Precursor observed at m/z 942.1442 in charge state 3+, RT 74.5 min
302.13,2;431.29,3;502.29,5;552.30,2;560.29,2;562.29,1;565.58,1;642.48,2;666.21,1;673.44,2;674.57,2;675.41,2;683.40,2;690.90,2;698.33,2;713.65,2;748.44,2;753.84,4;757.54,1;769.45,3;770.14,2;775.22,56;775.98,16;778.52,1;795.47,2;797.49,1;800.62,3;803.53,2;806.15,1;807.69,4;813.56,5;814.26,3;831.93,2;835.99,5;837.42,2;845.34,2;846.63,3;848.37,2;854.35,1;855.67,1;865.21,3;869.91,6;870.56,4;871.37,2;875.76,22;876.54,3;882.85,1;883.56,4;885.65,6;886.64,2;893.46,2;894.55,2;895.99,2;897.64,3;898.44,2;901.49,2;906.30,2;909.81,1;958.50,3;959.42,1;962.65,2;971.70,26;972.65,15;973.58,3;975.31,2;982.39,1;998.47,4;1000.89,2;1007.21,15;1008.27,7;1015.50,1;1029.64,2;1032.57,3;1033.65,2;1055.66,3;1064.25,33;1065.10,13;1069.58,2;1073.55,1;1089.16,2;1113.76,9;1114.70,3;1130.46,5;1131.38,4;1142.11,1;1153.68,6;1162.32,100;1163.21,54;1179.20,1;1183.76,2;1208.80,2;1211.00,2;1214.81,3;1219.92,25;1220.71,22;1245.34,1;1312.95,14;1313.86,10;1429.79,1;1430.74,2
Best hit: SIWDPVNAGDVAAVGEITALTALEHM[+15.9949]K (confidence 0.99)
Error: -0.2 ppm
Matched intensity: 54%
Taxon: Trypanosoma cruzi
Neutral mass: 2823.411 Da
Annotation:
y3 +HM[+15.9949]K 431.29
y4 +E 560.29
y7 +TAL 845.34
y8 +L 958.50
y9 +A 1029.64
y10 +T 1130.46
y15^2 800.62
y16^2 +A 835.99
y17^2 +V 885.65
y19^2 +GD 971.70
y20^2 +A 1007.21
y21^2 +N 1064.25
y22^2 +V 1113.76
y23^2 +P 1162.32
y23^3 775.22
y24^2 +D 1219.92
y25^2 +W 1312.95
y25^3 875.76
b4 502.29
b8 883.56
y8 M+1 959.42
y10 M+1 1131.38

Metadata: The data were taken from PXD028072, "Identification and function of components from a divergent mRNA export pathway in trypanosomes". The sample comes from Trypanosoma cruzi Dm28c. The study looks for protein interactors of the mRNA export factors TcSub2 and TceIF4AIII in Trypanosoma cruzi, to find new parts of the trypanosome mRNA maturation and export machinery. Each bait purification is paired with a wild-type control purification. Experimental condition: strain: Dm28c; treatment: pull-down bait TcSub2. Cleavage enzyme: trypsin. Instrument for these spectra: LTQ Orbitrap XL ETD. Fragment masses are of low resolution, good to about 0.5 m/z.